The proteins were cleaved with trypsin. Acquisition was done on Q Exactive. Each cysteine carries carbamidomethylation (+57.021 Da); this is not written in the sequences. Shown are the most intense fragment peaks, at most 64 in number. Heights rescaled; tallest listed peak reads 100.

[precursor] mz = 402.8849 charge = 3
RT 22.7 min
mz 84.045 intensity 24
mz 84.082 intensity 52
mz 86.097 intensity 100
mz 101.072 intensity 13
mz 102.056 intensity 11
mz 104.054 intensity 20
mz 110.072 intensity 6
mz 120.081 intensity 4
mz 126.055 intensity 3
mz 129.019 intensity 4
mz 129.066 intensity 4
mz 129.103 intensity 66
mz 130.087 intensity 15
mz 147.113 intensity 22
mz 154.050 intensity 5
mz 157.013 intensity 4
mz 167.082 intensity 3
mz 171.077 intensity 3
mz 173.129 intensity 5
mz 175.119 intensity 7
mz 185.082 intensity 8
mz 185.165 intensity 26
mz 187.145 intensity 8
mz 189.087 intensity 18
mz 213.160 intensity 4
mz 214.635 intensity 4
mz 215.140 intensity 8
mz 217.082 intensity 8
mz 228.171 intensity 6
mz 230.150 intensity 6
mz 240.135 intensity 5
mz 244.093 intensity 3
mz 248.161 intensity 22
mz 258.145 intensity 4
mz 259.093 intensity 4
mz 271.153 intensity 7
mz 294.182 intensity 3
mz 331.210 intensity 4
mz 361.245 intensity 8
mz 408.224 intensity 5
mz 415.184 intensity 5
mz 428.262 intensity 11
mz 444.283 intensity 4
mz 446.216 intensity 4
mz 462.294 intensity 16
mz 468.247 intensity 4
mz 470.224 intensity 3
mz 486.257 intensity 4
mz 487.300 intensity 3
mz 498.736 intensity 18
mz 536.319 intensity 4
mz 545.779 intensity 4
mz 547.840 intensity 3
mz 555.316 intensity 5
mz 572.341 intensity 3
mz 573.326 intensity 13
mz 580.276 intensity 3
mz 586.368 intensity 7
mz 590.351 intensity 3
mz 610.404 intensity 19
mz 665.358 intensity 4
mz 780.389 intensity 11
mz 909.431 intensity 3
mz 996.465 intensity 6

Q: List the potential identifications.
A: VKEEMQTLTK, secure

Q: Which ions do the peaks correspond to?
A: {"86.097": "imm(L/I)", "129.103": "y_1-18", "84.082": "imm(K-17)", "84.045": "imm(E-18)", "248.161": "y_2", "147.113": "y_1", "104.054": "imm(M)", "462.294": "y_4", "130.087": "y_1-17", "101.072": "imm(Q)", "573.326": "y_5-17", "102.056": "imm(E)", "361.245": "y_3", "230.150": "y_2-18", "228.171": "b_2", "444.283": "y_4-18", "468.247": "b_4-18", "545.779": "y_9-17(2+)", "486.257": "b_4", "572.341": "y_5-18", "590.351": "y_5"}